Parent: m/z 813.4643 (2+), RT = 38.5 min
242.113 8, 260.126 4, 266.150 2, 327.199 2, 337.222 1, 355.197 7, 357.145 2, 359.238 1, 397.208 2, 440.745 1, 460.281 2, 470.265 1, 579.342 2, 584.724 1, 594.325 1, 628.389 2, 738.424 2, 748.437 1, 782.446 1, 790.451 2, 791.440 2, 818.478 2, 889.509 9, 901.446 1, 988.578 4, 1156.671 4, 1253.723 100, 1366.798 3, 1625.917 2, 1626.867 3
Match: no reliable match
Measured neutral mass: 1624.914 Da

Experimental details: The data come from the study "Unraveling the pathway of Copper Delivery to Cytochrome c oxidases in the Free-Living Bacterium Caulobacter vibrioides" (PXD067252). In terms of species, the sample is from Caulobacter vibrioides NA1000. The sample: strain: NA1000; material: whole cells. Cleavage enzyme: trypsin. The measurements were made on timsTOF Pro.